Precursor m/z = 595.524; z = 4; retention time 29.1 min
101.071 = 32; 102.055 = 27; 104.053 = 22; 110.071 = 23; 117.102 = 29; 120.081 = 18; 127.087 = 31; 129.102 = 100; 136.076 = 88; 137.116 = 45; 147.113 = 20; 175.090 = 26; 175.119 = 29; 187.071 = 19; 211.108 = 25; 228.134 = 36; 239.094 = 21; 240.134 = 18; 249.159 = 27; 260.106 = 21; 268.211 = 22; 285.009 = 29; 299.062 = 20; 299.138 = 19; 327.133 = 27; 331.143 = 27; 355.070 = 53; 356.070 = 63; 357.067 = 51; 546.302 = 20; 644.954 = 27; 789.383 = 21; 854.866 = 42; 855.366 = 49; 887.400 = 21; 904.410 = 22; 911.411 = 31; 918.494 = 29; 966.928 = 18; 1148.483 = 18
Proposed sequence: VQAMQISSEKEEDDNEKRQD, probability 0.90
Calculated mass: 2378.0656 Da | Share of listed intensity explained: 31% | Protein: Protein CDV3 homolog (CDV3, Q9UKY7) | Protein's organism: Homo sapiens | Residues whose order the peaks leave open: V1-Q2, A3-Q5, S7-E11, E12-D13, N15-E16, K17-D20
Fragment assignments:
101.071 = 32 = imm Q; 102.055 = 27 = imm E; 104.053 = 22 = imm M; 110.071 = 23 = unknown; 117.102 = 29 = unknown; 120.081 = 18 = unknown; 127.087 = 31 = unknown; 129.102 = 100 = unknown; 136.076 = 88 = unknown; 137.116 = 45 = unknown; 147.113 = 20 = unknown; 175.090 = 26 = unknown; 175.119 = 29 = unknown; 187.071 = 19 = unknown; 211.108 = 25 = b2-NH3; 228.134 = 36 = b2; 239.094 = 21 = unknown; 240.134 = 18 = unknown; 249.159 = 27 = unknown; 260.106 = 21 = unknown; 268.211 = 22 = unknown; 285.009 = 29 = unknown; 299.062 = 20 = unknown; 299.138 = 19 = unknown; 327.133 = 27 = unknown; 331.143 = 27 = internal QAM; 355.070 = 53 = unknown; 356.070 = 63 = unknown; 357.067 = 51 = unknown; 546.302 = 20 = y4; 644.954 = 27 = unknown; 789.383 = 21 = y6; 854.866 = 42 = y14++; 855.366 = 49 = y14++ 13C; 887.400 = 21 = unknown; 904.410 = 22 = y7; 911.411 = 31 = y15++; 918.494 = 29 = unknown; 966.928 = 18 = y16-NH3++; 1148.483 = 18 = y9

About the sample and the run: Biological source: Homo sapiens. The sample: material: breast tumour tissue (FFPE) spiked with super-SILAC mix. Fragmentation method: HCD.